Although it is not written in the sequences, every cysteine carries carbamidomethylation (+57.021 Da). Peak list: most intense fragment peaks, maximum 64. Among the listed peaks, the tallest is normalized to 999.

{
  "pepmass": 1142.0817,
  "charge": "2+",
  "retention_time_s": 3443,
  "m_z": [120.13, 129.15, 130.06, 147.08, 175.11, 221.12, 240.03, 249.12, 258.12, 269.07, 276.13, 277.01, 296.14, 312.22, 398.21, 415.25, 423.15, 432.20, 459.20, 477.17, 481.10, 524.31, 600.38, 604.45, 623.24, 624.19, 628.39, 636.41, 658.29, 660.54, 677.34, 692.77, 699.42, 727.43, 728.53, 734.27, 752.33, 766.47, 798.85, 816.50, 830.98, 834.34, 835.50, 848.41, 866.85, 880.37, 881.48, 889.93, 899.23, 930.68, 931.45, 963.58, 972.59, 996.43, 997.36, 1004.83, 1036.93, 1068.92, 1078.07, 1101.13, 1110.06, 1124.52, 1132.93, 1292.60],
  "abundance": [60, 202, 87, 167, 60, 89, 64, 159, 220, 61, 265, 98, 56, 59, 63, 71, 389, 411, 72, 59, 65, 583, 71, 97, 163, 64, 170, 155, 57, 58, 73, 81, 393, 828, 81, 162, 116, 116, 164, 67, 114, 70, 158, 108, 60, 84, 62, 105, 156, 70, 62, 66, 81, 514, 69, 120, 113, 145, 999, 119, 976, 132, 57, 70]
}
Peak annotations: y(1) +K (147.08); y(3) +FE (423.15); y(4) +T (524.31); y(5) +V (623.24); y(6) +E (752.33); y(7) +M[Oxidation] (899.23); b(3) +FKR (432.20); b(5) +PV (628.39); b(6) +V (727.43); b(9) +PGD (996.43); b(10) +Q (1124.52); b(11)^2+ +M[Oxidation] (636.41); b(13)^2+ +IM[Oxidation] (766.47); b(14)^2+ +E (830.98); b(15)^2+ +V (880.37); y(1)-H2O (129.15); y(6)-H2O (734.27); b(3)-NH3 (415.25); a(5) (600.38); a(6) (699.42); b(2)-H2O or y(2)-H2O (258.12); y(2) or b(2) (276.13); y(11)-H2O^2+ or b(12)^2+ (692.77); b(18)^2+ or y(18)^2+ (1068.92); prec-H2O^2+ (1132.93); y(5) M+1 (624.19); b(6) M+1 (728.53); b(9) M+1 (997.36)
Proposed peptides:
- FKRPVVPGDQM[Oxidation]IM[Oxidation]EVTFEK	almost certain, 99%
Mass error: +2.2 ppm
Share of listed intensity explained: 55%
Observed mass: 2282.149 Da

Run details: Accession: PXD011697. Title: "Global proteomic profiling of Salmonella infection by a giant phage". The sample is from Salmonella phage SPN3US. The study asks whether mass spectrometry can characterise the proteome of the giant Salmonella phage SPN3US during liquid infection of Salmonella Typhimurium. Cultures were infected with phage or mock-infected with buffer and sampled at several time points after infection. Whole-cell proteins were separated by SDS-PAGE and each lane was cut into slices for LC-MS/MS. The sample: material: cells; medium: M9CA medium with glucose. The proteins underwent trypsin digestion. For these measurements the instrument was Orbitrap Fusion Lumos. Fragment m/z values are accurate only to about 0.5.